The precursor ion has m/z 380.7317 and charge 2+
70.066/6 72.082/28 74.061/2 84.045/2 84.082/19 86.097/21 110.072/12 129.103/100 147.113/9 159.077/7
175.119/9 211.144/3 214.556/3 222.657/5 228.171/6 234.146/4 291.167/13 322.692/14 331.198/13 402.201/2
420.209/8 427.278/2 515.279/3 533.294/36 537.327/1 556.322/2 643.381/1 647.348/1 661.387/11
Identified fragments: 147.113: y1, 234.146: y2, 291.167: y3, 420.209: y4, 533.294: y5, 661.387: y6, 331.198: y6²⁺, 228.171: b2, 129.103: y1-H2O, 402.201: y4-H2O, 515.279: y5-H2O, 643.381: y6-H2O, 211.144: b2-NH3, 72.082: imm(V), 84.045: imm(E-H2O), 84.082: imm(K-NH3), 86.097: imm(L/I)
ID: VKLEGSK
Probability correct: 99%
Molecular formula: C33H61N9O11
Calculated monoisotopic mass: 759.4491 Da
Mass error: -0.3 ppm
Explained intensity: 82%
Organism: Mus musculus
Precursor neutral mass: 759.449 Da
Stretches of unproven order: none

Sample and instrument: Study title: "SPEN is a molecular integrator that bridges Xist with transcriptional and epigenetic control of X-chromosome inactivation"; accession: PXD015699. The sample originates from Mus musculus. Recorded for this sample: material: nuclear extract; extract: GFP-trap immunoprecipitate. The proteins underwent trypsin digestion. Instrument: Q Exactive HF-X, HCD.